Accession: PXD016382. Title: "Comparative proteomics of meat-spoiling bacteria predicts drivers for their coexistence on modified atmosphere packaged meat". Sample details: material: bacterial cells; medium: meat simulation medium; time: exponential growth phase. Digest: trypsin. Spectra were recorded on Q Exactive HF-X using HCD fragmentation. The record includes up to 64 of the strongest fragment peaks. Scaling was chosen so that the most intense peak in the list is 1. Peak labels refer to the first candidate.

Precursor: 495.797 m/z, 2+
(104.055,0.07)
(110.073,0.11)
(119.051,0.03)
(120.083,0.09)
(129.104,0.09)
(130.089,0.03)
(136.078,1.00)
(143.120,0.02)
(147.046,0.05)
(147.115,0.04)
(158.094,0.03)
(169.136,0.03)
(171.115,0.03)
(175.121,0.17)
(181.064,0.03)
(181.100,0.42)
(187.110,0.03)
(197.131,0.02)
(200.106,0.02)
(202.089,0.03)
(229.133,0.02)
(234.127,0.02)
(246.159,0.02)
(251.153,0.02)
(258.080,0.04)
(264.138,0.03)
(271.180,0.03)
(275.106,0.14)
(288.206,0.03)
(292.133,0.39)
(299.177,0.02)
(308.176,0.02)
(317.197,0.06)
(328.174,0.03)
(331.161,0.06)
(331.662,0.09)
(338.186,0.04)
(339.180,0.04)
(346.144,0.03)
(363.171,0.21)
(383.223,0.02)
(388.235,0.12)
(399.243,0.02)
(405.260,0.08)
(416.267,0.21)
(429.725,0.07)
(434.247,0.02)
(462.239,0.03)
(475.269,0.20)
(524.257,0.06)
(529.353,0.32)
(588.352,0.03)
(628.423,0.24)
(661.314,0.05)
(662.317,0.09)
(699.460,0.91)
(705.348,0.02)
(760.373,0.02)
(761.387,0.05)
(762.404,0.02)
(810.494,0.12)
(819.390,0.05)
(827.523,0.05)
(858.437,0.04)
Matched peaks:
- 175.121: y1 +R
- 288.206: y2 +L
- 416.267: y4 +GA
- 529.353: y5 +I
- 628.423: y6 +V
- 699.460: y7 +A
- 827.523: y8 +Q
- 292.133: b2 +YQ
- 363.171: b3 +A
- 462.239: b4 +V
- 158.094: y1-NH3
- 271.180: y2-NH3
- 399.243: y4-NH3
- 810.494: y8-NH3
- 275.106: b2-NH3
- 346.144: b3-NH3
- 264.138: a2
- 434.247: a4
- 143.120: internal-AV-CO
- 171.115: internal-AV
- 200.106: internal-QA
- 299.177: internal-QAV
- 136.078: Y immonium
Match: YQAVIGALR
Confidence: confident, 99%
Alternative assignments: n/a
PTMs: none | Elemental formula: C45H75N13O12 | Backbone bonds with an ion: 7 of 8 | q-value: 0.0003 | Taxon: Leuconostoc gelidum | Precursor neutral mass: 989.579 Da | Stretches of unproven order: G6-A7